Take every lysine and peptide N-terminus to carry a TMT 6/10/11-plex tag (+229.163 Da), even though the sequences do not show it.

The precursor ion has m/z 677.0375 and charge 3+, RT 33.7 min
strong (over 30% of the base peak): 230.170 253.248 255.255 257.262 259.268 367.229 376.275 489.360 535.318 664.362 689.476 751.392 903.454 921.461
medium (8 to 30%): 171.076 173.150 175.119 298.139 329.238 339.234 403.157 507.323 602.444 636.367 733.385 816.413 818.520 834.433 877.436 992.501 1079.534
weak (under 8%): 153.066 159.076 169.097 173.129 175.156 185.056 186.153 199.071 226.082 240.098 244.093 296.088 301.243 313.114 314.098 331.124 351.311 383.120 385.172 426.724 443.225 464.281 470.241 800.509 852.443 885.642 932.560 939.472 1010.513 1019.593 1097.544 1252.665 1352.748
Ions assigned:
376.275	y1 +K
489.360	y2 +L
602.444	y3 +I
689.476	y4 +S
818.520	y5 +E
932.560	y6 +N
1019.593	y7 +S
367.229	b1 +H
464.281	b2 +P
535.318	b3 +A
664.362	b4 +E
751.392	b5 +S
852.443	b6 +T
426.724	b6++
939.472	b7 +S
470.241	b7++
1010.513	b8 +A
1097.544	b9 +S
800.509	y5-H2O
733.385	b5-H2O
834.433	b6-H2O
921.461	b7-H2O
992.501	b8-H2O
1079.534	b9-H2O
339.234	a1
507.323	a3
636.367	a4
159.076	int SA
169.097	int PA
226.082	int NE-H2O
244.093	int NE
298.139	int PAE
313.114	int SNE-H2O
331.124	int SNE
385.172	int PAES
230.170	tag ion
Shortlist:
#1 HPAESTSASNESILK (prob. 0.99)
Molecular formula: C81[13C]8H147N21[15N]2O30; Theoretical neutral mass: 2028.0893 Da; Matched intensity: 62%; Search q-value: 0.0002; Precursor neutral mass: 2028.091 Da; Order not shown by the fragments: none

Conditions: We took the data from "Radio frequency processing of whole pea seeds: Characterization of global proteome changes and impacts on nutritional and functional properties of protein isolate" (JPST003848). The sample material stems from Lathyrus oleraceus subsp. oleraceus. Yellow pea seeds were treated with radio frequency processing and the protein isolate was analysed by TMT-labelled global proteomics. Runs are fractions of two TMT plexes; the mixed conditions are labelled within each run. The sample: material: seed protein isolate. The enzyme used for digestion was trypsin. The instrument used was Q Exactive.